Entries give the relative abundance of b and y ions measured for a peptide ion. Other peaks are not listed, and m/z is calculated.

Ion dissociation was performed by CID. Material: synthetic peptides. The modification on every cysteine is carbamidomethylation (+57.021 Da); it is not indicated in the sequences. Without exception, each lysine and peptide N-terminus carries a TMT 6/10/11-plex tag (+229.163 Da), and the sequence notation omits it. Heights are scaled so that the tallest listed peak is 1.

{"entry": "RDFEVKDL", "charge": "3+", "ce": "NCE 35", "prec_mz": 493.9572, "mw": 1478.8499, "peak_list": [[251.153, 1.00, "b(2)++"], [389.208, 1.00, "b(4)++"], [604.387, 0.60, "y(3)+"], [703.455, 0.40, "y(4)+"], [979.566, 0.20, "y(6)+"]]}

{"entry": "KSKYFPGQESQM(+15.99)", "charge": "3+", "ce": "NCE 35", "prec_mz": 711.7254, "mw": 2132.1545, "peak_list": [[294.112, 0.03, "y(2)+"], [381.144, 0.03, "y(3)+"], [516.363, 0.08, "b(3)++"], [587.428, 0.05, "b(1)+"], [597.894, 0.18, "b(4)++"], [638.245, 0.03, "y(5)+"], [671.429, 0.94, "b(5)++"], [674.460, 0.03, "b(2)+"], [695.266, 0.05, "y(6)+"], [748.466, 0.12, "b(7)++"], [773.874, 0.05, "y(11)++"], [792.319, 0.30, "y(7)+"], [812.495, 0.48, "b(8)++"], [877.016, 1.00, "b(9)++"], [920.532, 0.73, "b(10)++"], [939.388, 0.05, "y(8)+"], [984.562, 0.98, "b(11)++"], [1341.850, 0.02, "b(5)+"]]}

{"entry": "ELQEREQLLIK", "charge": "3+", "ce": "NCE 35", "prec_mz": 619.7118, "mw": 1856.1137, "peak_list": [[359.213, 0.23, "b(1)+"], [376.276, 1.00, "y(1)+"], [443.253, 0.26, "b(5)++"], [472.297, 0.21, "b(2)+"], [489.360, 0.87, "y(2)+"], [507.775, 0.17, "b(6)++"], [564.869, 0.62, "y(7)++"], [571.804, 0.47, "b(7)++"], [600.355, 0.32, "b(3)+"], [602.444, 0.74, "y(3)+"], [628.346, 0.13, "b(8)++"], [629.390, 0.09, "y(8)++"], [684.888, 0.51, "b(9)++"], [693.419, 0.15, "y(9)++"], [715.528, 0.38, "y(4)+"], [729.398, 0.51, "b(4)+"], [741.430, 0.38, "b(10)++"], [749.961, 0.96, "y(10)++"], [843.586, 0.34, "y(5)+"], [972.629, 0.21, "y(6)+"], [1255.684, 0.04, "b(8)+"], [1368.768, 0.06, "b(9)+"], [1481.853, 0.06, "b(10)+"]]}